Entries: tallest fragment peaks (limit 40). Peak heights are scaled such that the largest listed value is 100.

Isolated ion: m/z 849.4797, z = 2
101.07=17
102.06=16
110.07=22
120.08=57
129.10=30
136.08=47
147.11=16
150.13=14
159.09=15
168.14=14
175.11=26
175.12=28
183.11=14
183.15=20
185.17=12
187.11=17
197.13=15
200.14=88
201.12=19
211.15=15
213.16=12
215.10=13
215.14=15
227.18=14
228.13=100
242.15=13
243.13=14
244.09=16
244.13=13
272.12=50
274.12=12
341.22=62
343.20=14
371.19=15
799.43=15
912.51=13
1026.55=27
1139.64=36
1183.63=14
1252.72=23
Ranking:
- NIILEEGKEILVGDVG: more likely than not
Assignments:
* 228.13 = b2
* 200.14 = a2
* 341.22 = b3
* 272.12 = y3-H2O
* 1139.64 = b10
* 1026.55 = b9
* 175.11 = y2
* 1252.72 = b11
* 187.11 = internal DV-CO
* 102.06 = imm. E
* 371.19 = internal VGDV
* 215.14 = internal LE-CO
* 243.13 = internal LE
* 227.18 = internal II
* 215.10 = internal DV
* 912.51 = y9-NH3
* 213.16 = internal LV
* 185.17 = internal LV-CO

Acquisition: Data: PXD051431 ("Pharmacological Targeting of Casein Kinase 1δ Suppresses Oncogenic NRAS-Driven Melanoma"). This one is from Homo sapiens. The study asks how oncogenic NRAS Q61 mutants are stabilised in melanoma and identifies CK1δ and the deubiquitinase USP46 as regulators. Tandem affinity purification coupled to mass spectrometry was used to find interactors of FLAG-S-tagged NRAS Q61R and USP46, compared with an empty vector control, in melanoma cells. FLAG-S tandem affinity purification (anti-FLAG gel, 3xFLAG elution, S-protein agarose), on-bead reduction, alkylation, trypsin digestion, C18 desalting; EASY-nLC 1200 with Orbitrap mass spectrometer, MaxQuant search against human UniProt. Conditions of this sample: strain: SK-MEL-103; material: cells; treatment: bait: FLAG-S-NRAS Q61R; extract: tandem affinity purification (anti-FLAG then S-protein). Proteins were digested with trypsin. Acquired on Q Exactive with HCD.